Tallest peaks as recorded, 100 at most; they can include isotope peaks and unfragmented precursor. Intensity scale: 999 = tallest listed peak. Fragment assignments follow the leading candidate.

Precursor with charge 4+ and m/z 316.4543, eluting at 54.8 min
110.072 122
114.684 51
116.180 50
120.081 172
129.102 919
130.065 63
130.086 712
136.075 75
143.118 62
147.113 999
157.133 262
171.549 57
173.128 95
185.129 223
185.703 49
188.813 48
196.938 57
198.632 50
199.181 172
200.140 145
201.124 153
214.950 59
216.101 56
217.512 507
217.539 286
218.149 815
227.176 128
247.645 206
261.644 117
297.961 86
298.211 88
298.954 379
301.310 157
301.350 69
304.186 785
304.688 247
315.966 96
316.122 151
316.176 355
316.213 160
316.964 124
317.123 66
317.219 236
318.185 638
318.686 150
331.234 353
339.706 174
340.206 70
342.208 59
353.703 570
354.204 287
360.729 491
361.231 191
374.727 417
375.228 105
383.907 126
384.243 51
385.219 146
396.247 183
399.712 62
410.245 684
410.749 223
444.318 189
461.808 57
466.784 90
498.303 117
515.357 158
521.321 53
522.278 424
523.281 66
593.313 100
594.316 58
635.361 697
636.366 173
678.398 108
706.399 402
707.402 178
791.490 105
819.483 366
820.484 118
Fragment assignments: y1 (147.113); y2 (218.149); y3 (331.234); y4 (444.318); y5 (515.357); y10+++ (383.907); b2 (227.176); b4 (498.303); b5 (635.361); b5++ (318.185); b6++ (374.727); b7 (819.483); b7++ (410.245); b8++ (466.784); y1-H2O (129.102); y1-NH3 (130.086); y2-H2O (200.140); y2-NH3 (201.124); a2 (199.181); a7 (791.490); int. LA-CO (157.133); int. LA (185.129); int. LAI (298.211); int. LDR (385.219); int. LDRH (522.278); imm H (110.072); b5++ isotope (318.686); b6++ isotope (375.228); y10+++ isotope (384.243); b7++ isotope (410.749); int. LDRH isotope (523.281); b5 isotope (636.366); b7 isotope (820.484)
Rank 1: ILDRHLAILAK
Confidence in the match: very high, 99%
Chemical formula: C58H103N17O14; Backbone bonds with an ion: 9 of 10; Protein: Thioredoxin domain-containing protein 9 (Txndc9, Q9CQ79); Residues: 106-116; Taxon: Mus musculus; Measured neutral mass: 1261.788 Da

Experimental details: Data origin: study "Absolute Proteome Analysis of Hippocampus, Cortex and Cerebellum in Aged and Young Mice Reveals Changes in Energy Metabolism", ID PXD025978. Sample source (organism): Mus musculus. Sample details: strain: C57BL/10J; extract: SDS lysate, MED FASP LysC and trypsin digest. The proteins had been digested by trypsin. Instrument used: Q Exactive HF. Fragmentation used: HCD.